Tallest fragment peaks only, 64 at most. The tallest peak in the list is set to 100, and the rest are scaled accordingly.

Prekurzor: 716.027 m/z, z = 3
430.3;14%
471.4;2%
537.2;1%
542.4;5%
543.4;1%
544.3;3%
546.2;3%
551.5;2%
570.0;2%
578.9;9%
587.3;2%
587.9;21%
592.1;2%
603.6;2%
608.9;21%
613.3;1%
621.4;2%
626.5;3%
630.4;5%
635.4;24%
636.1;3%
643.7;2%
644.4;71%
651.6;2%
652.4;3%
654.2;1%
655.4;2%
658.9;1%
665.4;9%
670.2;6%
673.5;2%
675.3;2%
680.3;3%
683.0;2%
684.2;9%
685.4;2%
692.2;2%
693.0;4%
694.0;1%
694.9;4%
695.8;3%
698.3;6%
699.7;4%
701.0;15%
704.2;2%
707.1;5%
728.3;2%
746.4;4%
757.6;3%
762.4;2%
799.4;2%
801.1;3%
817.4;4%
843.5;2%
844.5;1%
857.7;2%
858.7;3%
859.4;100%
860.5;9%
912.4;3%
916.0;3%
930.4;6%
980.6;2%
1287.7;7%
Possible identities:
#1 GEEDDSLAIK(+229.16)PPQQM(+15.99)SR, probability 0.99
PTMs: a TMT 6/10/11-plex tag on K10 and oxidation on M15
Theoretical neutral mass: 2145.0575 Da
Explained intensity: 69%
Backbone bonds with an ion: 10 of 16
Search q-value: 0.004
Observed mass: 2145.059 Da
Residues whose order the peaks leave open: G1-E2, P12-R17
Ions assigned: 859.4 y7+, 644.4 b10++, 635.4 b10-H2O++, 608.9 y8++, 701.0 y10++, 430.3 y7++, 860.5 y7+ isotope, 665.4 y5+ or y9++, 684.2 b11-H2O++ or b11-NH3++, 1287.7 b10+, 930.4 b9+, 817.4 b8+, 746.4 b7+, 801.1 y12++, 916.0 y14++, 546.2 b5+, 858.7 y13++, 757.6 y11++, 980.6 y15++, 762.4 y6+

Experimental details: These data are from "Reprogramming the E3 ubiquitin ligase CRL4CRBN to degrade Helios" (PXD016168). Sampled organism(s): Homo sapiens. Experimental condition: run type: fraction series; strain: Jurkat; material: cells; health: T-cell acute lymphoblastic leukemia cell line; time: 4 hours; tmt channels: vehicle (DMSO) x3, ALV1 1 µM, ALV2 1 µM; fraction: 22. Protease used: trypsin. MS/MS on Orbitrap Fusion Lumos, fragmentation by CID. Fragment masses are of low resolution, good to about 0.5 m/z.